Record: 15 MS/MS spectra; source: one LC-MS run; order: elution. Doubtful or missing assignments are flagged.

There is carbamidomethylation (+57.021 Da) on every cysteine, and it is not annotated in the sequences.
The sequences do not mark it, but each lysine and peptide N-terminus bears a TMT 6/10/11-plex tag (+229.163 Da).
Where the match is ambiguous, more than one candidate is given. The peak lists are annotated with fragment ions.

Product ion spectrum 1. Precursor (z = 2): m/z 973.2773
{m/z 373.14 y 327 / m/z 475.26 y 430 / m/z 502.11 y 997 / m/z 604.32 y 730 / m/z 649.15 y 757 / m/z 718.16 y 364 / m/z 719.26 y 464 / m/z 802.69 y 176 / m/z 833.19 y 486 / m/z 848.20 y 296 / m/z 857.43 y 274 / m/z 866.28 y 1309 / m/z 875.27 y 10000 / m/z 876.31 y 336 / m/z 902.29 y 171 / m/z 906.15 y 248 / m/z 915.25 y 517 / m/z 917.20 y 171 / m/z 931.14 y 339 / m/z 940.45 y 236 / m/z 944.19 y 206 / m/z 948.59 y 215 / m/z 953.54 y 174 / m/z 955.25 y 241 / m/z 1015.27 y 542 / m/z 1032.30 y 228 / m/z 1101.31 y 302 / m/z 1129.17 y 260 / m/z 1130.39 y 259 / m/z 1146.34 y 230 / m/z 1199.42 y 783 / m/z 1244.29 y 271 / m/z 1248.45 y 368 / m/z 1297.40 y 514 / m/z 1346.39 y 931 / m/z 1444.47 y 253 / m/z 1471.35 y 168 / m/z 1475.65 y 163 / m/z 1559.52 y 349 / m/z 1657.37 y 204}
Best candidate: no reliable match
Precursor neutral mass: 1944.540 Da

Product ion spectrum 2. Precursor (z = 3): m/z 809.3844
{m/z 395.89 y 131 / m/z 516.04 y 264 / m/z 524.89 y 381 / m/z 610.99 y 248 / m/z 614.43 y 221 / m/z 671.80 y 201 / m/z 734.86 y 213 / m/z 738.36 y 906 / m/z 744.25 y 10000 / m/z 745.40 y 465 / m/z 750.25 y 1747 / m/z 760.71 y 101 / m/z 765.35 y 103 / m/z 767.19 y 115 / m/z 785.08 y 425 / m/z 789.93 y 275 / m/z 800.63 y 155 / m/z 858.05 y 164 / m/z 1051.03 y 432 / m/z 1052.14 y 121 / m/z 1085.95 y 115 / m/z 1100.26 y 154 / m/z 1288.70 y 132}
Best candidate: unidentified
Precursor neutral mass: 2425.131 Da

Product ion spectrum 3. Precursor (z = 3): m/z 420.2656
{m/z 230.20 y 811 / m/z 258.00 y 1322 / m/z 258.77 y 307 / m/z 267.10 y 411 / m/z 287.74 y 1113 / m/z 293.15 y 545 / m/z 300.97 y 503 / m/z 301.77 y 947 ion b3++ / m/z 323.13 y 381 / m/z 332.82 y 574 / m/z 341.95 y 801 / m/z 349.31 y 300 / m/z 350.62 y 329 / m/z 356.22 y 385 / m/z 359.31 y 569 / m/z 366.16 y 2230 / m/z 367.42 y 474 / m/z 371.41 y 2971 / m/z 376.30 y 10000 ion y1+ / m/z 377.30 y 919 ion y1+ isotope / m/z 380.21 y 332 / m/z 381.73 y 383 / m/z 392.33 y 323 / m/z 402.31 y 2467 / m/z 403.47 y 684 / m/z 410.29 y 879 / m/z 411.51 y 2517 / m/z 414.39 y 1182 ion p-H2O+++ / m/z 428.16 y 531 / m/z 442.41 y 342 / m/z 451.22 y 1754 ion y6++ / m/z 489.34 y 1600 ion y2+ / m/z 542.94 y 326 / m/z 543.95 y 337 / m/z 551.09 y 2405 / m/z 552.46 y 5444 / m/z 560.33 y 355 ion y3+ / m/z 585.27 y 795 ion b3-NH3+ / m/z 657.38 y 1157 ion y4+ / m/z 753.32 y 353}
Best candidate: ERSPALK
Posterior probability: 0.90
Modifications: only the fixed ones
Molecular formula: C50[13C]8H101N13[15N]2O15
Calculated monoisotopic mass: 1257.7811 Da
Share of listed intensity explained: 37%
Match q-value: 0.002
Precursor neutral mass: 1257.775 Da
Residues whose order the peaks leave open: R2-S3

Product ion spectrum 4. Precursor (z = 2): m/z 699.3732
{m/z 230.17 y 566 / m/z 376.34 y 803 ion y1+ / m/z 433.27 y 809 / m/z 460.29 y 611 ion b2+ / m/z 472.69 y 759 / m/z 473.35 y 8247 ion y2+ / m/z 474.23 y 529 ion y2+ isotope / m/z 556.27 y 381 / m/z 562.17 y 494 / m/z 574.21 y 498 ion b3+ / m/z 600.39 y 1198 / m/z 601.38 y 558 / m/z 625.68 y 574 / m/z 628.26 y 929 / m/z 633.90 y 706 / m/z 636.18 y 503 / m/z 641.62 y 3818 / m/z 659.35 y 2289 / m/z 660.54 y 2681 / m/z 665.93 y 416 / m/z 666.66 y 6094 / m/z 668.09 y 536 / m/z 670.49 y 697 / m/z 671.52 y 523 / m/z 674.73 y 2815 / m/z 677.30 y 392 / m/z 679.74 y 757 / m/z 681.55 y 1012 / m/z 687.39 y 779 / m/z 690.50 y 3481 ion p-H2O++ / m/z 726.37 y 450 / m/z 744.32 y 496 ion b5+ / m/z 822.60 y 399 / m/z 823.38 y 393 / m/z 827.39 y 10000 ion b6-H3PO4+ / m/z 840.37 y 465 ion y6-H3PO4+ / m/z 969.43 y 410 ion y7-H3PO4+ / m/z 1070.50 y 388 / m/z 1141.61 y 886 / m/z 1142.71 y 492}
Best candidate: TENGLT(ph)PK
Posterior probability: 0.95
Modifications: phosphorylation on T6
Molecular formula: C52[13C]8H103N12[15N]2O21P
Calculated monoisotopic mass: 1396.7369 Da
Share of listed intensity explained: 43%
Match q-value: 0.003
Precursor neutral mass: 1396.732 Da
Residues whose order the peaks leave open: T1-E2, G4-L5

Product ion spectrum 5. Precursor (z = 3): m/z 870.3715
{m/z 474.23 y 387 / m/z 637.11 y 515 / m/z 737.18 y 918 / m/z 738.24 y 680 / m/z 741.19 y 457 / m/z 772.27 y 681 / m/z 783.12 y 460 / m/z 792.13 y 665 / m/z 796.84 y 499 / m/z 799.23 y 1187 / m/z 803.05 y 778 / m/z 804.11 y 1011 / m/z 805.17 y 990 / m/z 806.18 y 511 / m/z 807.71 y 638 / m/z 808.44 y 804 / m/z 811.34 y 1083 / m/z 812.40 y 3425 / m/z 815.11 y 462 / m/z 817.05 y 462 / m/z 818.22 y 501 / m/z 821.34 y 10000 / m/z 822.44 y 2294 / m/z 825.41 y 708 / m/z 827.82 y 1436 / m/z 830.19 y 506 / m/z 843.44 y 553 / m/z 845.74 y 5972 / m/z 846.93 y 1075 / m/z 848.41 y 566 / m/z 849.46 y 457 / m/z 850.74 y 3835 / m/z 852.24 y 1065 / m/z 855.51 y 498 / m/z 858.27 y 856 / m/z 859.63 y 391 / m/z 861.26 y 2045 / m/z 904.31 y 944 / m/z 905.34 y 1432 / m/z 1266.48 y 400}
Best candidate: unknown
Precursor neutral mass: 2608.093 Da

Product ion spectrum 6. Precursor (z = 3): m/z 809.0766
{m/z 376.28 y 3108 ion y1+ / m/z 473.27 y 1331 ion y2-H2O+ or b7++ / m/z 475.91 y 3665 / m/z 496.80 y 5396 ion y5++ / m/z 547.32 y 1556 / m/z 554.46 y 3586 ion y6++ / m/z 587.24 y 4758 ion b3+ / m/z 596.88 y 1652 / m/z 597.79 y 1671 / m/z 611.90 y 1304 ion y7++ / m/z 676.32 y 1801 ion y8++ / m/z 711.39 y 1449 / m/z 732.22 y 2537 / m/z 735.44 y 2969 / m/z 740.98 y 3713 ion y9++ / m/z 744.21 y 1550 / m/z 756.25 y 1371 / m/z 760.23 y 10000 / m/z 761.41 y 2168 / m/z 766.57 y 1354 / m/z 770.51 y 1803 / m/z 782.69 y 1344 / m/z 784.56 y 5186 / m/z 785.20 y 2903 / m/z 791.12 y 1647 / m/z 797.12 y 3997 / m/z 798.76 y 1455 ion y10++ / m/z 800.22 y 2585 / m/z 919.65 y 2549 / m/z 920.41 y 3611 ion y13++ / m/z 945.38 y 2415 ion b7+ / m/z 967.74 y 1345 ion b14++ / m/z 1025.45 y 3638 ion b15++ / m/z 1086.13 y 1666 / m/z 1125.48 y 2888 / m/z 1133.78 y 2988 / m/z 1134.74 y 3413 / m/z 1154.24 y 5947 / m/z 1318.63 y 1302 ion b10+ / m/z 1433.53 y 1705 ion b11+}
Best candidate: IEDVGSDEEDDSGKDK
Posterior probability: 0.99
Modifications: only the fixed ones
Molecular formula: C92[13C]12H168N21[15N]3O41
Calculated monoisotopic mass: 2424.2112 Da
Share of listed intensity explained: 36%
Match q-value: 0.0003
Precursor neutral mass: 2424.208 Da
Residues whose order the peaks leave open: I1-D3, V4-S6, S12-K14

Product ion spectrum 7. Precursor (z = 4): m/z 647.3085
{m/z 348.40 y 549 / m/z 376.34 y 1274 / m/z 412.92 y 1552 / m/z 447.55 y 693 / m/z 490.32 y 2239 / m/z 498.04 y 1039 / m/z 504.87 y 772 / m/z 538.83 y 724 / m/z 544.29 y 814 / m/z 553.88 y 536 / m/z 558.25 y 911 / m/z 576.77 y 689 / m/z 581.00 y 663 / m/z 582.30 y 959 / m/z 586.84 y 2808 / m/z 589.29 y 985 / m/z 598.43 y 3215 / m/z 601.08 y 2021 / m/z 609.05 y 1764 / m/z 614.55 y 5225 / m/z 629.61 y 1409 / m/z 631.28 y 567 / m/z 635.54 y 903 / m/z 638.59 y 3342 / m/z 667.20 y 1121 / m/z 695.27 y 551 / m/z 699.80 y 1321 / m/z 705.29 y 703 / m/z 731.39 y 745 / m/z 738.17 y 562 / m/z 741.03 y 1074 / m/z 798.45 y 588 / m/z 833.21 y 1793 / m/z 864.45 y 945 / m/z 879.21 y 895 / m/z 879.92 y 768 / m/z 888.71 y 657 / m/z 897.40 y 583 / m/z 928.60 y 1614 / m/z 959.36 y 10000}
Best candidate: no peptide assigned
Precursor neutral mass: 2585.205 Da

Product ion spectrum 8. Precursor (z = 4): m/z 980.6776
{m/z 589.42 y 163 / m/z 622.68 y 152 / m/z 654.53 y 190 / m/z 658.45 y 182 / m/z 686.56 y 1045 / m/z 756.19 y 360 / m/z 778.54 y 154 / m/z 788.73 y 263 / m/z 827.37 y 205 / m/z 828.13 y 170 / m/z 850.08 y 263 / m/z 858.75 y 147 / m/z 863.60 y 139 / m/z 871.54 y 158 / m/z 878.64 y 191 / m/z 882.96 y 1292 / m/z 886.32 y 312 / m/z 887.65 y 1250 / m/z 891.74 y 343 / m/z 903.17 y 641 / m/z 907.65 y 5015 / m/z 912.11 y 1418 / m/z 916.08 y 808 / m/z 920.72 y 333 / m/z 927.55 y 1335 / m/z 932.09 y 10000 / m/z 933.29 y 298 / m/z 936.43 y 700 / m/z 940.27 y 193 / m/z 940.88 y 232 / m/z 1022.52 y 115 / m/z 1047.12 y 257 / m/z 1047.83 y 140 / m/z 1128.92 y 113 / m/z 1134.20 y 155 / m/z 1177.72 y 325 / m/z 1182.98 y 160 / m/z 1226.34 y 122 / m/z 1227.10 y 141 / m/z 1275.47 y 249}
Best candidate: no peptide assigned
Precursor neutral mass: 3918.681 Da

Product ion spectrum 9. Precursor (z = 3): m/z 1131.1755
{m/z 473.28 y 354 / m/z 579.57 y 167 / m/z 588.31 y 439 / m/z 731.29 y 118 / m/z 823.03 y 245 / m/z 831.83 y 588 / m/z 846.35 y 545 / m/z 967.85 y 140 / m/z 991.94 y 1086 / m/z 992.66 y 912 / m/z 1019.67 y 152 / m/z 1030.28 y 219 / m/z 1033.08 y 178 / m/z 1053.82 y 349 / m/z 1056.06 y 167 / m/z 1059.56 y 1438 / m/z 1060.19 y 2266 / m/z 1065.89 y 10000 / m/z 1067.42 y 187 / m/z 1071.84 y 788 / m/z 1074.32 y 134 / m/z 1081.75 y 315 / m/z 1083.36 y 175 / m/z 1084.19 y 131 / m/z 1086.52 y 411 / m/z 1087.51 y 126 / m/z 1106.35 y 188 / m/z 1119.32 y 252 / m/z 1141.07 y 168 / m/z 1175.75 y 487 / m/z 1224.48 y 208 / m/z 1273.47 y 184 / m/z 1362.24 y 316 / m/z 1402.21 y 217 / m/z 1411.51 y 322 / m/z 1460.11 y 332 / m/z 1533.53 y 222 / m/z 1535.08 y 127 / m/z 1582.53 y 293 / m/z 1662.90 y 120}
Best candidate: unidentified
Precursor neutral mass: 3390.505 Da

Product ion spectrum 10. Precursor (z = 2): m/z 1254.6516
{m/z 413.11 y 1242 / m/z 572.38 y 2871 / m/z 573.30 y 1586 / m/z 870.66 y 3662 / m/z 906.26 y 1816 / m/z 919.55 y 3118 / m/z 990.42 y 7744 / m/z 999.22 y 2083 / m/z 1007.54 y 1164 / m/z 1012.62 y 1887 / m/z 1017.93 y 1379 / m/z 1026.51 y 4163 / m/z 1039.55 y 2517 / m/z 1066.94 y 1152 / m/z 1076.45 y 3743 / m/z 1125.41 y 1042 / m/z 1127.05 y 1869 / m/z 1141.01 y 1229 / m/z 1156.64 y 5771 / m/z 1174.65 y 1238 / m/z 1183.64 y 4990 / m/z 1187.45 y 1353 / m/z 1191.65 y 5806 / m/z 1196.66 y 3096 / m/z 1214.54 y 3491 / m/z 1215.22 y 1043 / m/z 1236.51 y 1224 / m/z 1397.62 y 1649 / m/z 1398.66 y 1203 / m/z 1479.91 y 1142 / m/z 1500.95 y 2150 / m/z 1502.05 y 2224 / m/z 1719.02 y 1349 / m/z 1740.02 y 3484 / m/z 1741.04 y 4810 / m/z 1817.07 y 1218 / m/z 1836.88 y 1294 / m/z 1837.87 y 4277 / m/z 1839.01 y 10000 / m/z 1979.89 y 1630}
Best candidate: not identified
Precursor neutral mass: 2507.289 Da

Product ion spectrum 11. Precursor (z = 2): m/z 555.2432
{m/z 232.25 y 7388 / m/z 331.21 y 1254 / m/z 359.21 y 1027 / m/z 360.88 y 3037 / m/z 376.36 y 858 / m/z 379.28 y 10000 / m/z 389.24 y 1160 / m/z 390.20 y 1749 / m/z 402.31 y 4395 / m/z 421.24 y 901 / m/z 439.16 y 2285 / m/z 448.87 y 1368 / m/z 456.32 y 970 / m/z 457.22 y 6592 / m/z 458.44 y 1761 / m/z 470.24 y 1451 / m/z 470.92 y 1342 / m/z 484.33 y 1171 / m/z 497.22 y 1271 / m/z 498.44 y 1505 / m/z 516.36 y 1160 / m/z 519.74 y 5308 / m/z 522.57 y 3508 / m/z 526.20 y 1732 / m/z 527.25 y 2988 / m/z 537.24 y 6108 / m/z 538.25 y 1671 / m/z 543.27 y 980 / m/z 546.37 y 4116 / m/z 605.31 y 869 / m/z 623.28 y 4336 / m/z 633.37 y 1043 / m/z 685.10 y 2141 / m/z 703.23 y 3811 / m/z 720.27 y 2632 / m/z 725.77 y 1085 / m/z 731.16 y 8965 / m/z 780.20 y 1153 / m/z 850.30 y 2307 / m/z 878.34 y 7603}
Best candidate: no peptide assigned
Precursor neutral mass: 1108.472 Da

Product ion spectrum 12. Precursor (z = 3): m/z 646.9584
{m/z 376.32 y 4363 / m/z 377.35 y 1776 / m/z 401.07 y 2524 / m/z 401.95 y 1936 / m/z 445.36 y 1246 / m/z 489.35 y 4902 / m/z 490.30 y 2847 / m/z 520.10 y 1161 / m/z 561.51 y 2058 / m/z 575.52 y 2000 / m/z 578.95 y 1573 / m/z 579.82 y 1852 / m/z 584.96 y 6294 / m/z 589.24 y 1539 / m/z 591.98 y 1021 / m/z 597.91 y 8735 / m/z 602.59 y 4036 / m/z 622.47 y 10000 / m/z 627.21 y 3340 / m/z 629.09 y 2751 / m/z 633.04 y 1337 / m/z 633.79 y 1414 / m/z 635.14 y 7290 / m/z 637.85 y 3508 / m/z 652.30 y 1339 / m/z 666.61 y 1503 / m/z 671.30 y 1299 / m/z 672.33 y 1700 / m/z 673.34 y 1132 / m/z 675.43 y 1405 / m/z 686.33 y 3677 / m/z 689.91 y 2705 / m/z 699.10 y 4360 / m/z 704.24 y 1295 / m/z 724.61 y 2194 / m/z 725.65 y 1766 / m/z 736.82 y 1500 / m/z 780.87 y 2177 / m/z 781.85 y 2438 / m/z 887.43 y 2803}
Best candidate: no peptide assigned
Precursor neutral mass: 1937.853 Da

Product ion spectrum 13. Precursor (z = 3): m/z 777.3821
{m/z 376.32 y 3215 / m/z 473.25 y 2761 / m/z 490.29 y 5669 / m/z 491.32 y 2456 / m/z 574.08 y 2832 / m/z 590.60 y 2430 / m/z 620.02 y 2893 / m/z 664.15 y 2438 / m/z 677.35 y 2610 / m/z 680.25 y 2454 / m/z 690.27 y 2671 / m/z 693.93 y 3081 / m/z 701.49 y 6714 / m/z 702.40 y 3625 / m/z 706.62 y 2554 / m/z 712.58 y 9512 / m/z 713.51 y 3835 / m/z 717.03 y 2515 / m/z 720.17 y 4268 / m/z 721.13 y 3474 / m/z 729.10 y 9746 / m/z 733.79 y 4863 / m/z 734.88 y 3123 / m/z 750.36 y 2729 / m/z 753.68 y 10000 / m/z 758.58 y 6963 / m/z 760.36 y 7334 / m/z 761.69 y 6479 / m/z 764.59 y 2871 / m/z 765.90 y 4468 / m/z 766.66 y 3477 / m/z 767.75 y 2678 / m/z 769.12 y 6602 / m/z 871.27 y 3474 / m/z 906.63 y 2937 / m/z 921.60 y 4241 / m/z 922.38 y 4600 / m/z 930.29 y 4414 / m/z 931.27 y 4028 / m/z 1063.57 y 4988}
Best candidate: unknown
Precursor neutral mass: 2329.124 Da

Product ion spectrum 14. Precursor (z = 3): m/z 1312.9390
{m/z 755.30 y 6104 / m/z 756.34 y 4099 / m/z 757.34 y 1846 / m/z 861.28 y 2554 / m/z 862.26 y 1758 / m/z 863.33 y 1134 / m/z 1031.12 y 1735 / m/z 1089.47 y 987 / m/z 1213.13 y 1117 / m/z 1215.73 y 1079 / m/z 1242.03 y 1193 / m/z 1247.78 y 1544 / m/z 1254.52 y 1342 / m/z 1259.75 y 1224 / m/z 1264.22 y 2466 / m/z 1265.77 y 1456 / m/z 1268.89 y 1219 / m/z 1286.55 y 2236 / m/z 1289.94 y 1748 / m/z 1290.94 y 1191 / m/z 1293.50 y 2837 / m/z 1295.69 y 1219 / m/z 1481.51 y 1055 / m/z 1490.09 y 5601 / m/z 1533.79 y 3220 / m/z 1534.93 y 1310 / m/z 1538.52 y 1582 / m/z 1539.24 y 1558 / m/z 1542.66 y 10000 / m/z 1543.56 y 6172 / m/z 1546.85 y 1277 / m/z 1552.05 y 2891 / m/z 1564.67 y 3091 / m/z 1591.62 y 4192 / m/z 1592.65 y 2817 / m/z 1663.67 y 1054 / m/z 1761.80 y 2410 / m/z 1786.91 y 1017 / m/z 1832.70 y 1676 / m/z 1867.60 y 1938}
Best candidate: not identified
Precursor neutral mass: 3935.795 Da

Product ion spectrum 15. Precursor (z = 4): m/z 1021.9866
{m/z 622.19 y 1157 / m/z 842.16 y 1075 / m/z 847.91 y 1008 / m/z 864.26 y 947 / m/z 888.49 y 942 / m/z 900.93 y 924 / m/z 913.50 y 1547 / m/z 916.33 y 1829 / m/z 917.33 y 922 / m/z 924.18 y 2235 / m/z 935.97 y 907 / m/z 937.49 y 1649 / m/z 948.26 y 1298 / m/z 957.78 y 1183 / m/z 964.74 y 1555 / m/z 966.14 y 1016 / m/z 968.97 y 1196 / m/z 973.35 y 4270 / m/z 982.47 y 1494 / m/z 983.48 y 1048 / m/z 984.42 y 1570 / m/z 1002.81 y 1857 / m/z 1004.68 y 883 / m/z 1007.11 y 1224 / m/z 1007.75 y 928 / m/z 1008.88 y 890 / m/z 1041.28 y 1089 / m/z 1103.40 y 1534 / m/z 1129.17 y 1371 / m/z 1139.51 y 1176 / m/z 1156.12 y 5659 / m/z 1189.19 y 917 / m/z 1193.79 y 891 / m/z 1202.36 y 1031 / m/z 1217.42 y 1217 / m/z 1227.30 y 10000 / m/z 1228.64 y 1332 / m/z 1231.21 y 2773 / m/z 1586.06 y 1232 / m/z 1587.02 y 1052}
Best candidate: no confident match
Precursor neutral mass: 4083.917 Da

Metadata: Species: Homo sapiens. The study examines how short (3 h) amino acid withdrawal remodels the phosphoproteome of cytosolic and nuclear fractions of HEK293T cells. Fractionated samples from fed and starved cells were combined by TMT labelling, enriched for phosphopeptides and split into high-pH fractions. The sample: strain: HEK293T; material: cells; extract: phosphopeptide enrichment (Fe-NTA); fraction: 4. Enzyme: trypsin. The mass spectrometer used was Orbitrap Fusion Lumos, with CID as the fragmentation method. Fragments were measured at unit resolution, so match them within 0.5 m/z.